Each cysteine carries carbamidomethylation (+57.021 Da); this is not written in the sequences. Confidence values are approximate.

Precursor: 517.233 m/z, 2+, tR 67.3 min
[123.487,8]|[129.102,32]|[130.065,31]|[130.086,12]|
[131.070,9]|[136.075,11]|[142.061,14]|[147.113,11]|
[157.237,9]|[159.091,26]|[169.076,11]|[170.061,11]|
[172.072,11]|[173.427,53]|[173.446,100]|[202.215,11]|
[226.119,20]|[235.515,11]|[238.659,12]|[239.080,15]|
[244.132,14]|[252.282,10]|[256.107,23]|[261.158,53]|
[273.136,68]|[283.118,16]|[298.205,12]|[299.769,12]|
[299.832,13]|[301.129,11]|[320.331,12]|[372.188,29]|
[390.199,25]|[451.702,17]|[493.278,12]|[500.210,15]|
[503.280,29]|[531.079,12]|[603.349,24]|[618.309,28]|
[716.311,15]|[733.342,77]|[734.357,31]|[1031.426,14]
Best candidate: NWDDIENK
Conf.: confident, 99%
Molecular formula: C44H64N12O17
Calculated monoisotopic mass: 1032.4512 Da
Matched intensity: 47%
Cleavages seen: 6 of 7
Protein's organism: Mus musculus
Precursor neutral mass: 1032.451 Da
Order taken from the database: N1-W2
Labelled peaks:
* 129.10 = y1-18
* 130.09 = y1-17
* 147.11 = y1
* 159.09 = immonium W
* 244.13 = y2-17
* 261.16 = y2
* 273.14 = a2
* 283.12 = b2-18
* 301.13 = b2
* 372.19 = y3-18
* 390.20 = y3
* 451.70 = y7-17(2+)
* 503.28 = y4
* 618.31 = y5
* 716.31 = y6-17
* 733.34 = y6

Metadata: Sample from Mus musculus. Recorded for this sample: material: testis lysate; treatment: SLX/SLXL1 antibody immunoprecipitation. The proteins had been digested by trypsin. Precursors were fragmented using HCD.